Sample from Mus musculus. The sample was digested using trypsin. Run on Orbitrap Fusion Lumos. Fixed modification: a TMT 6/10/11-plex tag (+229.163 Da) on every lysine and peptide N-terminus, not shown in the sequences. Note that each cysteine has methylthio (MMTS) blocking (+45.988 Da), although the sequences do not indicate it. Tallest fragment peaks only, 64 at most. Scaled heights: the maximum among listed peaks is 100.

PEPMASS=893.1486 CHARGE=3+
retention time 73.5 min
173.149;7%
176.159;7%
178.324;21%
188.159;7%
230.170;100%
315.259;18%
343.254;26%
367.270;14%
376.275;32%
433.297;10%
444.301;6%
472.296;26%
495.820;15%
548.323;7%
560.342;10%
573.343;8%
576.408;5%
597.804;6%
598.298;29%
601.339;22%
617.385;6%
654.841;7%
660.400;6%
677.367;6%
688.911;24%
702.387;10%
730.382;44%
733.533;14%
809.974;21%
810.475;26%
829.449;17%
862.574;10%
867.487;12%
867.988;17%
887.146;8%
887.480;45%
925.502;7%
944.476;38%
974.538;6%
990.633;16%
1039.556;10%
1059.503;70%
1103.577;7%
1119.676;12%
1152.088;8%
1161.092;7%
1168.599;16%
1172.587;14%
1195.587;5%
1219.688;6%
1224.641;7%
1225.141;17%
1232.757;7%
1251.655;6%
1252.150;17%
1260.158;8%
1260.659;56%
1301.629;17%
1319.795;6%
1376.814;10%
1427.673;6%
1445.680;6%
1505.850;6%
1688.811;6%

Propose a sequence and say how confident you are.
1) LEQQTDDLEGSLEQEKK, 90%

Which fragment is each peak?
mz,ion
230.170,tag ion
315.259,a1
343.254,b1
367.270,y2^2+
376.275,y1
444.301,a2
472.296,b2
495.820,y4^2+
560.342,y5^2+
660.400,y7^2+
688.911,y8^2+
733.533,y2
809.974,y10^2+
810.475,y10^2+ isotope
862.574,y3
867.487,y11^2+
867.988,y11^2+ isotope
887.146,prec-H2O^3+
887.480,prec-NH3^3+
990.633,y4
1039.556,y14^2+
1103.577,y15^2+
1119.676,y5
1232.757,y6
1301.629,b9
1319.795,y7
1376.814,y8
1427.673,b11-H2O
1505.850,y9

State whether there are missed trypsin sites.
The peptide has 1, after K16.